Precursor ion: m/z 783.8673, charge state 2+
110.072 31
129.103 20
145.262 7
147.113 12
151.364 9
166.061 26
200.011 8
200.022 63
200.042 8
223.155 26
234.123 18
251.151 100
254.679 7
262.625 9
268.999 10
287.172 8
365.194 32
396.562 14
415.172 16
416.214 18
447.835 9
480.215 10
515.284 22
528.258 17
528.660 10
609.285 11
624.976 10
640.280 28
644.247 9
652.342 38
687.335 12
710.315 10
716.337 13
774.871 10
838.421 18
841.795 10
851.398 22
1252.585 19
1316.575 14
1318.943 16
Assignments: y1+ +K = 147.113 | y4+ +EGM[Oxidation] = 480.215 | y6+ +HV = 716.337 | b2+ +LH = 251.151 | b3+ +N = 365.194 | b4+ +Y = 528.258 | b6+ +HW = 851.398 | y1-H2O+ = 129.103 | y3-CH4SO+ = 287.172 | y4-CH4SO+ = 416.214 | y5-CH4SO+ = 515.284 | y6-CH4SO+ = 652.342 | y7-CH4SO+ = 838.421 | y10-CH4SO+ = 1252.585 | a2+ = 223.155 | parent-H2O++ = 774.871 | internal HNY = 415.172 | immonium H = 110.072
Sequence: LHNYHWHVEGM[Oxidation]K
P(correct): 0.99
Precursor error: +0.2 ppm | Order not shown by the fragments: L1-H2, H5-W6, H7-V8, E9-M11

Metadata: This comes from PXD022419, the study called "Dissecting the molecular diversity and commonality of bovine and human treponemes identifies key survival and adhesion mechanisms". The sample: organism: Treponema phagedenis; material: cell pellet. Proteins were proteolysed with trypsin. The mass spectrometer was Q Exactive.